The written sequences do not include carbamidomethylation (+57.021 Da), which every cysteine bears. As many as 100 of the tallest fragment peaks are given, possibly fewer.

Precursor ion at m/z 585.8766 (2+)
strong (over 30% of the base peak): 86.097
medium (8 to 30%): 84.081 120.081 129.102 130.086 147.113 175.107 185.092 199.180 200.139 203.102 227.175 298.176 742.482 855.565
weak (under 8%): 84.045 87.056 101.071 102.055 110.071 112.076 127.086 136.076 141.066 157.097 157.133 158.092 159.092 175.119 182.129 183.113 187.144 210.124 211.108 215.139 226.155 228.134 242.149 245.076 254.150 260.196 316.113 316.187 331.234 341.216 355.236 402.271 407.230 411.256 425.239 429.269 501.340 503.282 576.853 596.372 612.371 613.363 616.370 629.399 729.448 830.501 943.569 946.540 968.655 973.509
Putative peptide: TTILLQVAALK
Reliability: 99%
Competing matches: none close
Mods: none
Precursor mass error: +0.2 ppm
Share of listed intensity explained: 78%
Source protein: Dedicator of cytokinesis protein 2 (DOCK2, Q92608)
Measured neutral mass: 1169.739 Da
Order not shown by the fragments: none
Assignments: 84.045 imm(Q-17) | 84.081 imm(K-17) | 86.097 imm(L/I) | 101.071 imm(Q) | 129.102 y1-18 | 130.086 y1-17 | 147.113 y1 | 175.107 a2 | 185.092 b2-18 | 187.144 int. TI-28 | 199.180 int. IL-28 | 200.139 int. QV-28 | 203.102 b2 | 215.139 int. TI | 227.175 int. IL | 228.134 int. QV | 242.149 int. LQ | 260.196 y2 | 298.176 b3-18 | 316.187 b3 | 331.234 y3 | 341.216 int. LQV | 355.236 int. LLQ | 402.271 y4 | 411.256 b4-18 | 429.269 b4 | 501.340 y5 | 612.371 y6-17 | 629.399 y6 | 742.482 y7 | 855.565 y8 | 968.655 y9

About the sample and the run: The sample material stems from Homo sapiens. The sample: strain: M9-ENL1; material: cell lysate; extract: neutravidin pull-down with biotinylated micheliolide probe. Protease: trypsin. The instrument was Q Exactive Plus, and the fragmentation method was HCD.